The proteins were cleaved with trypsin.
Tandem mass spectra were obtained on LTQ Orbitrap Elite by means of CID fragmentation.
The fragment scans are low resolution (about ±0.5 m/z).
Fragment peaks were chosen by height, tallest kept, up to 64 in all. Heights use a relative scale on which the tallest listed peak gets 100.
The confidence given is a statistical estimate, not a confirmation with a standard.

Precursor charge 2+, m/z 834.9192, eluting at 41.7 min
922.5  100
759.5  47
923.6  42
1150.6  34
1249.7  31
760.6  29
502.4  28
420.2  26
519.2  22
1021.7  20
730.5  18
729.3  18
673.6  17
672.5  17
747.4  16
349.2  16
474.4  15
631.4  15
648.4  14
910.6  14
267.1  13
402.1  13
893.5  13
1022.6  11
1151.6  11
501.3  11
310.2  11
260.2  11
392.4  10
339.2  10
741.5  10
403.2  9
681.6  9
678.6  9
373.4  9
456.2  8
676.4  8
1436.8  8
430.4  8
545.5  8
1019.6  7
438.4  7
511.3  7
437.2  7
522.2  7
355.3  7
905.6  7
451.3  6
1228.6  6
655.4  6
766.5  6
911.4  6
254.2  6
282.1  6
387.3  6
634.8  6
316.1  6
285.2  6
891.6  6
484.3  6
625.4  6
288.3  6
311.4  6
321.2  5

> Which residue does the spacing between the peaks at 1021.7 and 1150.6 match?
Gap: 128.9 | Match: glutamate (E) | Residue mass: 129.0

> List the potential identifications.
SM[+15.9949]NAVEVYSGANGILK (0.99)

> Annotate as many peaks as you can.
y2 = 260.2; a3 = 321.2; b3 = 349.2; y3-H2O = 355.3; y3 = 373.4; a4 = 392.4; b4-H2O = 402.1; b4 = 420.2; y4 = 430.4; b5-H2O = 501.3; b5-NH3 = 502.4; y10++ = 511.3; b5 = 519.2; y12++ = 625.4; b6-NH3 = 631.4; b6 = 648.4; y7-NH3 = 655.4; y7 = 672.5; b7-H2O = 729.3; b7-NH3 = 730.5; y8-H2O = 741.5; b7 = 747.4; y8 = 759.5; y8 isotope = 760.6; b8-NH3 = 893.5; y9-NH3 = 905.6; b8 = 910.6; b8 isotope = 911.4; y9 = 922.5; y9 isotope = 923.6; y10 = 1021.7; y10 isotope = 1022.6; y11 = 1150.6; y11 isotope = 1151.6; y12 = 1249.7

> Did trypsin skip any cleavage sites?
None present.